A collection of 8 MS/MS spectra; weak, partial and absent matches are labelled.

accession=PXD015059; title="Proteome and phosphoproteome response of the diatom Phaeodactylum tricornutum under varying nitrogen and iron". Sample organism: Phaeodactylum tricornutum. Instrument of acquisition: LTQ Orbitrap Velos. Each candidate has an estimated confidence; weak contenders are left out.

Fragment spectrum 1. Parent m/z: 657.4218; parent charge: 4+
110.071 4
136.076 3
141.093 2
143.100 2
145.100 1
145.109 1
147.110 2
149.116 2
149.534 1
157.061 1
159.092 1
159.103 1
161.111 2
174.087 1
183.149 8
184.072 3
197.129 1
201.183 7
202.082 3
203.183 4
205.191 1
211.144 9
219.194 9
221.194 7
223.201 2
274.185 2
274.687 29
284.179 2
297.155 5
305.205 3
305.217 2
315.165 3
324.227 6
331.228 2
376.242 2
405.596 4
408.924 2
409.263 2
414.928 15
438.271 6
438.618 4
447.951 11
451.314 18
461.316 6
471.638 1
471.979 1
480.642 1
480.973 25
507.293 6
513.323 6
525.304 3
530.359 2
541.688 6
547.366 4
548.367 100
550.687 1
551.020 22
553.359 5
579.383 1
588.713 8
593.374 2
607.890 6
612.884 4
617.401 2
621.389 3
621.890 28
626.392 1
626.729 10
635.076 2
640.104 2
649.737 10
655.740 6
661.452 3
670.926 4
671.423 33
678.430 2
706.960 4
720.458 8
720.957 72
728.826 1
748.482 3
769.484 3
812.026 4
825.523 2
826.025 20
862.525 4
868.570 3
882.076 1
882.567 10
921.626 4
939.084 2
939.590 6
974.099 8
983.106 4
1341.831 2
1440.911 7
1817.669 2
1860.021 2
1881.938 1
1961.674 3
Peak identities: 110.071 is H immonium, 174.087 is int NS-CO, 183.149 is int LP-CO, 184.072 is int NS-H2O, 197.129 is int VP, 202.082 is int NS, 211.144 is int LP, 274.687 is y2++, 297.155 is int LNS-H2O, 315.165 is int LNS, 324.227 is int PLL, 331.228 is y3++, 414.928 is b6+++, 438.271 is int PLLN, 447.951 is b7+++, 451.314 is y1, 461.316 is b3++, 480.973 is b8+++, 513.323 is b9+++, 525.304 is int PLLNS, 530.359 is y2-H2O, 548.367 is y2, 551.020 is b10+++, 553.359 is b5++, 588.713 is b11+++, 593.374 is y8++, 612.884 is b6-H2O++, 621.890 is b6++, 626.729 is b12+++, 655.740 is b13+++, 661.452 is y3, 671.423 is b7++, 720.957 is b8++, 748.482 is y4, 769.484 is b9++, 826.025 is b10++, 862.525 is y5, 882.567 is b11++, 921.626 is b3, 939.590 is b12++, 974.099 is b13-H2O++, 983.106 is b13++, 1341.831 is b7, 1440.911 is b8
Leading candidate: (+304.21)-AK(+304.21)LPSHVVPLLNSLPK(+304.21) picked at isotope +1
Probability correct: 0.99
Neutral mass: 2625.658 Da (M+1 peak)
Residues whose order the peaks leave open: A1-L3, P4-S5

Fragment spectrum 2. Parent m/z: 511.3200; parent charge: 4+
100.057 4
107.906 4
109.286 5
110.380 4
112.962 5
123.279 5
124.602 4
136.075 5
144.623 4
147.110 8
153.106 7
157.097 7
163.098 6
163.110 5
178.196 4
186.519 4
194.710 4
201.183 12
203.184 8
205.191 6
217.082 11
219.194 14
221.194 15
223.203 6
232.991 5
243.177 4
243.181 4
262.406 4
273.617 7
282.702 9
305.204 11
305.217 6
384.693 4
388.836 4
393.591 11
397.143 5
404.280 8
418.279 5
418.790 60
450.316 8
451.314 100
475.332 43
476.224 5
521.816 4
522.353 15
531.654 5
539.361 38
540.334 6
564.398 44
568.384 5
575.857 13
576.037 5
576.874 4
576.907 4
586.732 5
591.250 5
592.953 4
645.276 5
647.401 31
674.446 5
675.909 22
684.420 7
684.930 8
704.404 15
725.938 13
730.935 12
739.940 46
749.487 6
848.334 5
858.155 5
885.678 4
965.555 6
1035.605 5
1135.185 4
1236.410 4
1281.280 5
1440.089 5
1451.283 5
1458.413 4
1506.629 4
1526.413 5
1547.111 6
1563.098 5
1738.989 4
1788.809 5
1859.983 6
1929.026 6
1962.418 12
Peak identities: 217.082 is int TD, 282.702 is y2++, 404.280 is b1, 418.790 is b2++, 451.314 is y1, 475.332 is b3++, 539.361 is b4++, 564.398 is y2, 647.401 is b6++, 674.446 is y3-H2O, 675.909 is b7++, 730.935 is b8-H2O++, 739.940 is b8++, 749.487 is y4, 965.555 is y6
Leading candidate: (+304.21)-VK(+304.21)LQTDGQLK(+304.21)
Probability correct: 0.99
Neutral mass: 2041.251 Da
Residues whose order the peaks leave open: T5-D6

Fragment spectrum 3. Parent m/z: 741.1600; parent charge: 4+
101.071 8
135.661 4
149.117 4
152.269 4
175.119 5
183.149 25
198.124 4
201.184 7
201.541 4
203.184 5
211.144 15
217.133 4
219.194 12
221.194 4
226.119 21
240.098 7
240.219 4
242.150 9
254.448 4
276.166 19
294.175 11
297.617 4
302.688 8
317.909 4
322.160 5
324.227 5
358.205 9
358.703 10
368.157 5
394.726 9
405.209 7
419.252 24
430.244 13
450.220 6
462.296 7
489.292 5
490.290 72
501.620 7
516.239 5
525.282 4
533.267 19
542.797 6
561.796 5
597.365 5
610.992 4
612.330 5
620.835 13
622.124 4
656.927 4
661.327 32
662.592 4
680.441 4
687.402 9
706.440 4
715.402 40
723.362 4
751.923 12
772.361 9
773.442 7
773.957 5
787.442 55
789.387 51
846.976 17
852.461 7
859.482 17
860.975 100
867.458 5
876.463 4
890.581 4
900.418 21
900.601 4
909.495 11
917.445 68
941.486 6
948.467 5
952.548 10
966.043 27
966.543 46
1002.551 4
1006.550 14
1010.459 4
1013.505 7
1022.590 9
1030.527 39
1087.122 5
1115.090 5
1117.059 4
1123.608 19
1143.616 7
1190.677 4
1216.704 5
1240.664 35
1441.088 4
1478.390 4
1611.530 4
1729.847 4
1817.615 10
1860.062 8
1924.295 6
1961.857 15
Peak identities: 101.071 is Q immonium, 175.119 is y1, 183.149 is int PI-CO, 198.124 is int PQ-CO, 211.144 is int PI, 226.119 is int PQ, 242.150 is int LQ, 276.166 is y2, 322.160 is y5-H2O++, 324.227 is int PIL, 405.209 is y3, 419.252 is b1, 450.220 is y7-H2O++, 462.296 is a2, 490.290 is b2, 516.239 is y4-NH3, 533.267 is y4, 620.835 is y10++, 661.327 is y5, 687.402 is b7++, 715.402 is b4, 751.923 is b8++, 772.361 is y6-NH3, 787.442 is b9++, 789.387 is y6, 852.461 is b10-NH3++, 859.482 is int PEK(+304.21)EA, 860.975 is b10++, 900.418 is y7-NH3, 909.495 is b11++, 917.445 is y7, 966.043 is b12++, 966.543 is b12++ isotope, 1006.550 is int PEK(+304.21)EAF, 1013.505 is y8-NH3, 1022.590 is b13++, 1030.527 is y8, 1115.090 is y16-NH3++, 1123.608 is y16++, 1143.616 is y9, 1240.664 is y10
Leading candidate: (+304.21)-NAPQPEK(+304.21)EAFPILQQQQETR picked at isotope +1
Probability correct: 0.99
Neutral mass: 2960.611 Da (M+1 peak)
Residues whose order the peaks leave open: P3-Q4, P5-K7

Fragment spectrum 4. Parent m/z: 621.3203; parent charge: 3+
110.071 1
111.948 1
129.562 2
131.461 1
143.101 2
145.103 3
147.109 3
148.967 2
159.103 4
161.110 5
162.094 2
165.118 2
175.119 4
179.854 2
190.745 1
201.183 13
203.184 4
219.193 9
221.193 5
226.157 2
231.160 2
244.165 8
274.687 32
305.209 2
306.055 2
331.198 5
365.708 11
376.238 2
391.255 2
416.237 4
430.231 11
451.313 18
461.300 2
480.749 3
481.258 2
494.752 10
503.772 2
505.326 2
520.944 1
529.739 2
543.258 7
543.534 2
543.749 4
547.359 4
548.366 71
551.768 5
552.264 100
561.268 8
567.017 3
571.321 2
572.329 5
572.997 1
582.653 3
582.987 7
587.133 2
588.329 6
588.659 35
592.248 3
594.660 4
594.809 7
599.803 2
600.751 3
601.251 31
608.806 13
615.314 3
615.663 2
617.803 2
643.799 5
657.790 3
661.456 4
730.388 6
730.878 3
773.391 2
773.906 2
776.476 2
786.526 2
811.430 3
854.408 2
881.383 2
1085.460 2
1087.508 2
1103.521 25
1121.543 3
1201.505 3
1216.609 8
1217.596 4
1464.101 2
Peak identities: 226.157 is y1++, 231.160 is b1++, 274.687 is y2++, 305.209 is cleaved tag, 331.198 is b3++, 365.708 is b4-H3PO4++, 430.231 is b5-H3PO4++, 451.313 is y1, 461.300 is b1, 494.752 is b6-H3PO4++, 543.749 is b6++, 548.366 is y2, 552.264 is b7-H3PO4++, 588.659 is parent-H3PO4+++, 592.248 is b7-H2O++, 601.251 is b7++, 608.806 is b8-H3PO4++, 615.314 is parent-H2O+++, 657.790 is b8++, 661.456 is y3, 776.476 is y4, 1103.521 is b7-H3PO4, 1201.505 is b7, 1216.609 is b8-H3PO4, 1217.596 is b8-H3PO4 isotope
Leading candidate: (+304.21)-RAES(+79.97)EEDIPK(+304.21)
Probability correct: 0.99
Neutral mass: 1860.939 Da
Residues whose order the peaks leave open: A2-E3, S4-E6

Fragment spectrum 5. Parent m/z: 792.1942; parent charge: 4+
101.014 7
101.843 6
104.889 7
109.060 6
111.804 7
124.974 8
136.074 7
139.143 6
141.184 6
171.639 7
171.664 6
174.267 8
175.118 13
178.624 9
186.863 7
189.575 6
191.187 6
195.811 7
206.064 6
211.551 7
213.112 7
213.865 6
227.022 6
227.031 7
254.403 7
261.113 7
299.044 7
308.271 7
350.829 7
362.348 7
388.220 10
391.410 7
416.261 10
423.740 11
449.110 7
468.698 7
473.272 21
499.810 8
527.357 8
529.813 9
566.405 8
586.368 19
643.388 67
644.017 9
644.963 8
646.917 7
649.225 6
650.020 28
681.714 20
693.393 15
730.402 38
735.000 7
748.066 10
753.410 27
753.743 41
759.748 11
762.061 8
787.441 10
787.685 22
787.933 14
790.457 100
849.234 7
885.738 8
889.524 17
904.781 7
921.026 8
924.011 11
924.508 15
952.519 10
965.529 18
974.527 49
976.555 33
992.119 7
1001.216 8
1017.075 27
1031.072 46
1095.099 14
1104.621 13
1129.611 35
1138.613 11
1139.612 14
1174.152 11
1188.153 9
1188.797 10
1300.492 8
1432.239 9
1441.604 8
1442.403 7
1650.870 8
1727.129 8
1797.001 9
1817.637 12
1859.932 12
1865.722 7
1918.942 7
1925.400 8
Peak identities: 175.118 is y1, 388.220 is b4++, 416.261 is y3, 423.740 is b5++, 473.272 is b6++, 529.813 is b7++, 586.368 is y5, 643.388 is y6, 650.020 is b15+++, 730.402 is b17+++, 787.441 is parent-H2O++++, 787.685 is parent-NH3++++, 787.933 is parent-NH3++++ isotope, 790.457 is y7, 889.524 is y8, 924.011 is b14++, 924.508 is b14++ isotope, 965.529 is b15-H2O++, 974.527 is b15++, 976.555 is y9, 1031.072 is b16++, 1095.099 is b17++, 1104.621 is y10, 1129.611 is b18-H2O++, 1138.613 is b18++, 1188.153 is b19++
Leading candidate: (+304.21)-RAQDAVLATRPFSETLQSVFGGLIQR picked at isotope +1
Probability correct: 0.99
Neutral mass: 3164.748 Da (M+1 peak)
Residues whose order the peaks leave open: R1-D4, A8-E14, G22-L23, I24-Q25

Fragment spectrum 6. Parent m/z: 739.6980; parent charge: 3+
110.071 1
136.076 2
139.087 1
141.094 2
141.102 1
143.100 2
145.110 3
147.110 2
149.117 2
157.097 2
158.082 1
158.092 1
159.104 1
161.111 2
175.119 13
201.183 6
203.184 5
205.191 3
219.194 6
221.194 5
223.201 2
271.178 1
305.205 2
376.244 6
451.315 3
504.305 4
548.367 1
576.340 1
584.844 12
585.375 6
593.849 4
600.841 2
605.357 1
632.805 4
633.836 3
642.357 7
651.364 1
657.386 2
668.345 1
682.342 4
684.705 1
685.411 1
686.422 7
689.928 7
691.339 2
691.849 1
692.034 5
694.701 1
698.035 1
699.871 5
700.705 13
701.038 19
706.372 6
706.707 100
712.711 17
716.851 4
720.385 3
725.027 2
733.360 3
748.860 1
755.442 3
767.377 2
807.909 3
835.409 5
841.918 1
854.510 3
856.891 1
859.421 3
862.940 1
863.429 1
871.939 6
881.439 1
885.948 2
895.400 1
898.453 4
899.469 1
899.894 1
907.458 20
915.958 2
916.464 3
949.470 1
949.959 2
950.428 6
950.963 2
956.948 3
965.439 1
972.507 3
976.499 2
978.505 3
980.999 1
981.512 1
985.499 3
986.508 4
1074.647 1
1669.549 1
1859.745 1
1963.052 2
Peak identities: 158.092 is y1-NH3, 175.119 is y1, 271.178 is y2-NH3, 376.244 is b1, 504.305 is b2, 584.844 is y11-H3PO4++, 585.375 is y5, 605.357 is b3, 632.805 is b9++, 633.836 is y11++, 642.357 is y12-H3PO4++, 682.342 is b10++, 686.422 is y6, 691.339 is y12++, 691.849 is y12++ isotope, 699.871 is y13-H3PO4++, 706.707 is parent-H3PO4+++, 716.851 is b11-H3PO4++, 720.385 is b4, 733.360 is parent-H2O+++, 748.860 is y13++, 755.442 is y7-H3PO4, 767.377 is b12-H3PO4++, 807.909 is y15-H3PO4++, 835.409 is b5, 854.510 is y8-H3PO4, 856.891 is y15++, 859.421 is b14-H3PO4++, 871.939 is y16-H3PO4++, 899.894 is b14-NH3++, 915.958 is b15-H3PO4++, 916.464 is b15-H3PO4++ isotope, 950.428 is b6, 972.507 is b16-H3PO4++
Leading candidate: (+304.21)-AQTDDDASRVS(+79.97)TPSLLR picked at isotope +1
Probability correct: 0.95
Neutral mass: 2216.072 Da (M+1 peak)
Residues whose order the peaks leave open: A7-R9, P13-L16

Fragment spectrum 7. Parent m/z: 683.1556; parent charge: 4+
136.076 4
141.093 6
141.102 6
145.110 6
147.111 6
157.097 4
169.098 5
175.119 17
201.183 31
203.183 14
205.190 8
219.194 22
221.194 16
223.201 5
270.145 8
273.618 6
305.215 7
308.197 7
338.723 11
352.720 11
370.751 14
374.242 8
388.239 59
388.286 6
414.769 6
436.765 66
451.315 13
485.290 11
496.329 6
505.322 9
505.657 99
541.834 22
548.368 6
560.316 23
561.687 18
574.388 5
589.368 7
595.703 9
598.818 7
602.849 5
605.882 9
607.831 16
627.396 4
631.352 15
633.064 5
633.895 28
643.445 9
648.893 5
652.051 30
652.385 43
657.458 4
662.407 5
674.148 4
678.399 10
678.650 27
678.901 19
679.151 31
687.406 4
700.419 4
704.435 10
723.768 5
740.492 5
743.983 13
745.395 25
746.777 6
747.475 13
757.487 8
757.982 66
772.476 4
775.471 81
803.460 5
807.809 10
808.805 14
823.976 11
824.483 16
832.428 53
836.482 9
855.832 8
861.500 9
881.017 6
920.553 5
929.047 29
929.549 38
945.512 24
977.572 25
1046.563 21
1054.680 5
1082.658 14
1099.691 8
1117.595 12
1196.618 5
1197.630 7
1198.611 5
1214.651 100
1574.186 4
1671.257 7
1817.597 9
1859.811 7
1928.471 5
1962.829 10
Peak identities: 141.102 is int AP-CO, 169.098 is int AP, 175.119 is y1, 270.145 is int PAT, 305.215 is cleaved tag, 308.197 is int PPL, 352.720 is b4++, 388.239 is b5++, 436.765 is b6++, 485.290 is b7++, 505.657 is b9+++, 541.834 is b8++, 560.316 is y5, 561.687 is b11+++, 598.818 is y12-H2O++, 607.831 is y12++, 631.352 is y6, 633.064 is b13+++, 643.445 is int PLK(+304.21), 652.051 is y16+++, 652.385 is y16+++ isotope, 678.399 is parent-H2O++++, 678.650 is parent-NH3++++, 678.901 is parent-NH3++++ isotope, 679.151 is parent-NH3++++ 2nd isotope, 687.406 is b4-NH3, 704.435 is b4, 723.768 is b16+++, 740.492 is int PPLK(+304.21), 745.395 is y7, 747.475 is a5, 757.982 is b9++, 775.471 is b5, 823.976 is y13++, 824.483 is y13++ isotope, 832.428 is y8, 929.047 is y15++, 929.549 is y15++ isotope, 945.512 is y9, 977.572 is y16++, 1046.563 is y10, 1054.680 is a8, 1082.658 is b8, 1117.595 is y11, 1197.630 is y12-NH3, 1214.651 is y12
Leading candidate: (+304.21)-RGSVAPPLK(+304.21)PATLSNASNLAR picked at isotope +1
Probability correct: 0.99
Neutral mass: 2728.593 Da (M+1 peak)
Residues whose order the peaks leave open: R1-V4, S17-A20

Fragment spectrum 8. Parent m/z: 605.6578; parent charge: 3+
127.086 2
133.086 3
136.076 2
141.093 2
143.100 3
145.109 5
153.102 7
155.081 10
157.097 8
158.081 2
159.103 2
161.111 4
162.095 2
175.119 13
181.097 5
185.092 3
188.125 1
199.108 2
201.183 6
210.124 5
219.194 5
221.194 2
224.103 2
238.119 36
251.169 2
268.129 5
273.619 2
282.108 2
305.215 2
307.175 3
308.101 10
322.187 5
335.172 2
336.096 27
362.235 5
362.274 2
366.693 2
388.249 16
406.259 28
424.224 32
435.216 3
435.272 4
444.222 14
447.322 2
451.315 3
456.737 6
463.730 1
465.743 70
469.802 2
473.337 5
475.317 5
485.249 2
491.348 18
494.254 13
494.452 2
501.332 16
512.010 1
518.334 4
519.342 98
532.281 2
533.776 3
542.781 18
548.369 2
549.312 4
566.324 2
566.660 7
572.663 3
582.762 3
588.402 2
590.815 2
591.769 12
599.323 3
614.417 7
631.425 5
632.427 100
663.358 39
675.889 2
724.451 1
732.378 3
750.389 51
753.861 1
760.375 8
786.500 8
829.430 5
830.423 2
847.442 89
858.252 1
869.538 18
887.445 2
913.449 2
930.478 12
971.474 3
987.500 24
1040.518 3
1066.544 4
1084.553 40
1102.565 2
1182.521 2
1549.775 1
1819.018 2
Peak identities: no assignments
Leading candidate: none found
Neutral mass: 1813.952 Da